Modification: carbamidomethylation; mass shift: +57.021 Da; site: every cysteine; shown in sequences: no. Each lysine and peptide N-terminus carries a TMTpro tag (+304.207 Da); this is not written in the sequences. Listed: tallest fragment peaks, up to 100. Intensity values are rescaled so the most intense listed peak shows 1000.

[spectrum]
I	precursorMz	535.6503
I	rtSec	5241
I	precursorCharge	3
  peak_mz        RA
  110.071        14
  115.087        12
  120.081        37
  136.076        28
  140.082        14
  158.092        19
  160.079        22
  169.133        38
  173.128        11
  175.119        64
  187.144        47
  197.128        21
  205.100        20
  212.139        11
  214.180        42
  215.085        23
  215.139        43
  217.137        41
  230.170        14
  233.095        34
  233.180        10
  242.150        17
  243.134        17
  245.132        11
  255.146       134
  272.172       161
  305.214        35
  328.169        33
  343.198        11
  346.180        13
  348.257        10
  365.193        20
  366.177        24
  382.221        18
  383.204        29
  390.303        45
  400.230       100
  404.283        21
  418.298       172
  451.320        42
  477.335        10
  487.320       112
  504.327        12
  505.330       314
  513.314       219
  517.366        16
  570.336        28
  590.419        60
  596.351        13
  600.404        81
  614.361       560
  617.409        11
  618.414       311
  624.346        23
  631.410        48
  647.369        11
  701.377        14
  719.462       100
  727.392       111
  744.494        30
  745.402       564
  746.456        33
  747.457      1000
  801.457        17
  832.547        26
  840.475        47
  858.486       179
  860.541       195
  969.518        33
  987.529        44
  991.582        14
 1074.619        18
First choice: ISLEIMTLQPR
Estimated confidence: very strong
Chemical formula: C65[13C]7H126N16[15N]2O20S | Monoisotopic mass: 1603.9292 Da | Precursor error: -0.1 ppm | Protein match: Flotillin-2 (Flot2, Q9Z2S9) | Position in protein: 45-55 | Species: Rattus norvegicus | Neutral mass: 1603.929 Da | Residues whose order the peaks leave open: none
Matched peaks:
* 158.09 = y1-NH3
* 175.12 = y1
* 187.14 = int TL-CO
* 197.13 = int TL-H2O
* 205.10 = int MT-CO
* 215.09 = int MT-H2O
* 215.14 = int TL
* 217.14 = int IM-CO
* 233.10 = int MT
* 242.15 = int LQ
* 243.13 = int LE
* 245.13 = int IM
* 255.15 = y2-NH3
* 272.17 = y2
* 305.21 = cleaved tag
* 328.17 = int IMT-H2O
* 343.20 = int TLQ
* 346.18 = int IMT
* 382.22 = y3-H2O
* 383.20 = y3-NH3
* 390.30 = a1
* 400.23 = y3
* 418.30 = b1
* 477.34 = a2
* 487.32 = b2-H2O
* 505.33 = b2
* 513.31 = y4
* 590.42 = a3
* 596.35 = y5-H2O
* 600.40 = b3-H2O
* 614.36 = y5
* 618.41 = b3
* 719.46 = a4
* 727.39 = y6-H2O
* 745.40 = y6
* 747.46 = b4
* 832.55 = a5
* 840.48 = y7-H2O
* 858.49 = y7
* 860.54 = b5
* 969.52 = y8-H2O
* 987.53 = y8
* 991.58 = b6
* 1074.62 = b7-H2O

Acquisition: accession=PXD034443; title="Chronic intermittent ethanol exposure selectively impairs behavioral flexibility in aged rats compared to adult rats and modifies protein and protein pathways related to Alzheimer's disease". Origin (species): Rattus norvegicus. Sample details: material: hippocampus; time: aged (70 weeks old at start); tmt mix: ethanol gavage and water gavage rats; fraction: 15. Proteins were proteolysed with trypsin. Data were collected on Q Exactive HF.